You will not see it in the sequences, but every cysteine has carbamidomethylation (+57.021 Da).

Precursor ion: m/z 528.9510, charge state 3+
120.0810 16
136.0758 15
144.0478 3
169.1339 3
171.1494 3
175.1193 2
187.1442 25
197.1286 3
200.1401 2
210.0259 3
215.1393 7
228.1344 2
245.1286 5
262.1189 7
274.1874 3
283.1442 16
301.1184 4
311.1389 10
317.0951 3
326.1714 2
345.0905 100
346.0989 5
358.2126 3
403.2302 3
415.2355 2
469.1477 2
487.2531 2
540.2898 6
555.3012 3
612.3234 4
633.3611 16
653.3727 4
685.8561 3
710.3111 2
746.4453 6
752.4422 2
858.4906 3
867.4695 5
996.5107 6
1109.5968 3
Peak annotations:
- F immonium, 120.08
- y1, 175.12
- a2, 187.14
- b2-H2O, 197.13
- b2, 215.14
- y2, 274.19
- y3, 403.23
- y4, 540.29
- y9^2+, 555.30
- y10^2+, 612.32
- y5, 653.37
- y11^2+, 685.86
- y6, 752.44
- y7, 867.47
- y8, 996.51
- y9, 1109.60
Call: TLFNLEDVLHEVR (confident, 99%)
Modifications: none
Chemical formula: C71H113N19O22
Calculated monoisotopic mass: 1583.8308 Da
Error: +0.3 ppm
Share of listed intensity explained: 30%
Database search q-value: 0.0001
Protein match: 4-hydroxy-3-methylbut-2-en-1-yl diphosphate synthase (ferredoxin) (ispG, P73672)
Protein's organism: Synechocystis sp.
Precursor neutral mass: 1583.831 Da

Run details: The sample was sourced from Synechocystis sp. PCC 6803 substr. GT-I. Sample details: strain: PCC 6803 substrain GT-I; material: cells; medium: BG-11; setting: turbidostat photobioreactor, artificial day-night light regime, 7% CO2. Peptides were produced with trypsin as the protease. Note that the data were acquired on Q Exactive HF with HCD fragmentation.